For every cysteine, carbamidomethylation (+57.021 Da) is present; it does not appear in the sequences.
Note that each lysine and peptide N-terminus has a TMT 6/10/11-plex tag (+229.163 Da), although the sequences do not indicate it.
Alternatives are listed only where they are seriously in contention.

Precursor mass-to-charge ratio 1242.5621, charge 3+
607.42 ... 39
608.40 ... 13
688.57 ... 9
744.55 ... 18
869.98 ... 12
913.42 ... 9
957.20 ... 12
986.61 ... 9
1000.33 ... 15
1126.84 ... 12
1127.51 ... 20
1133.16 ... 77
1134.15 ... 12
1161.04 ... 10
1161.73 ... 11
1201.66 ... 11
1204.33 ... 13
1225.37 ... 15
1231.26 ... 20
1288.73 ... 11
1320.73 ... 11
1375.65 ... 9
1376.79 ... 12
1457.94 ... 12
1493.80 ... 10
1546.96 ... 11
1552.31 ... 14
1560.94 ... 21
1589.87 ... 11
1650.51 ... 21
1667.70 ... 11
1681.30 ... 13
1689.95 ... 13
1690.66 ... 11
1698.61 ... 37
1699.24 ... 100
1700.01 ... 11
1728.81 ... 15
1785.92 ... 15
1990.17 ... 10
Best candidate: TPPSSNSCTASSSSFSSSGSSMSSSQNQHGSSK [fairly high, 90%]
Modified residues: only the fixed ones | Mass error: +1.7 ppm | Protein: Mediator of RNA polymerase II transcription subunit 1 (MED1, Q15648) | Protein's organism: Homo sapiens | Neutral mass: 3724.664 Da | Order not shown by the fragments: P2-T9, A10-S11, S14-F15, S16-M22, S25-Q26, N27-Q28, G30-K33
Identified fragments:
607.42 ... 39 "y4"
608.40 ... 13 "y4 isotope"
688.57 ... 9 "y11++"
744.55 ... 18 "y5"
869.98 ... 12 "?"
913.42 ... 9 "?"
957.20 ... 12 "?"
986.61 ... 9 "y7"
1000.33 ... 15 "y18++"
1126.84 ... 12 "?"
1127.51 ... 20 "?"
1133.16 ... 77 "?"
1134.15 ... 12 "?"
1161.04 ... 10 "?"
1161.73 ... 11 "b9"
1201.66 ... 11 "y9"
1204.33 ... 13 "y22++"
1225.37 ... 15 "?"
1231.26 ... 20 "?"
1288.73 ... 11 "y10"
1320.73 ... 11 "?"
1375.65 ... 9 "y11"
1376.79 ... 12 "?"
1457.94 ... 12 "?"
1493.80 ... 10 "b13"
1546.96 ... 11 "?"
1552.31 ... 14 "?"
1560.94 ... 21 "?"
1589.87 ... 11 "?"
1650.51 ... 21 "?"
1667.70 ... 11 "?"
1681.30 ... 13 "?"
1689.95 ... 13 "?"
1690.66 ... 11 "?"
1698.61 ... 37 "y32++"
1699.24 ... 100 "?"
1700.01 ... 11 "?"
1728.81 ... 15 "?"
1785.92 ... 15 "?"
1990.17 ... 10 "?"

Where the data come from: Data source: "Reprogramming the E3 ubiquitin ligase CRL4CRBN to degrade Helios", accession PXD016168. Sample species: Homo sapiens. Sample conditions: run type: fraction series; strain: Jurkat; material: cells; health: T-cell acute lymphoblastic leukemia cell line; time: 4 hours; tmt channels: vehicle (DMSO) x3, ALV1 1 µM, ALV2 1 µM; fraction: 8. Digestion protease: trypsin. Tandem mass spectra were obtained on Orbitrap Fusion Lumos by means of CID fragmentation. Low-resolution MS/MS; allow 0.5 m/z on fragment masses.